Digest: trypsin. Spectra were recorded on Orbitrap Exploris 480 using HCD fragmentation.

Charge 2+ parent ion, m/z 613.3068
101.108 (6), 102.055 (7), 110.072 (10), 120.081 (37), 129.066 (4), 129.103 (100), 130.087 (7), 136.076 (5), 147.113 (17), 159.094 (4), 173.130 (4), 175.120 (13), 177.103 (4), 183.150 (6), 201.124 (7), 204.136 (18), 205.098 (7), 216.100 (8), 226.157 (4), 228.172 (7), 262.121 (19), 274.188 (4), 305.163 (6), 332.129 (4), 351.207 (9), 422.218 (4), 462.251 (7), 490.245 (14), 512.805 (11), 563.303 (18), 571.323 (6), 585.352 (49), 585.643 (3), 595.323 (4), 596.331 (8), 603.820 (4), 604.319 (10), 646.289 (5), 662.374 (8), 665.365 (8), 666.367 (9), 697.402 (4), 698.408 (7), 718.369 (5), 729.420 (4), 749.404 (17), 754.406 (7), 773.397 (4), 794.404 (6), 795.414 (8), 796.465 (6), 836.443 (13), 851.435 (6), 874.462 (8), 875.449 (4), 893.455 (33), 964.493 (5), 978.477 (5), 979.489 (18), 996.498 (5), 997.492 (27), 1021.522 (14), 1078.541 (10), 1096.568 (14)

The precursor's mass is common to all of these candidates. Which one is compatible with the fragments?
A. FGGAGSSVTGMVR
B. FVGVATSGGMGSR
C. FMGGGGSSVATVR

Answer: A (FGGAGSSVTGMVR). Ion matches (b and y): 13 for A, 3 for B and 3 for C.

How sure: 0.99
Peak annotations: {"imm F": 120.081, "y1": 175.120, "a2": 177.103, "b2": 205.098, "int. AGS": 216.100, "b3": 262.121, "y2": 274.188, "y4": 462.251, "y5": 563.303, "y6": 662.374, "y7": 749.404, "y8": 836.443, "y9-H2O": 875.449, "y9": 893.455, "y10": 964.493, "y11": 1021.522, "y12": 1078.541}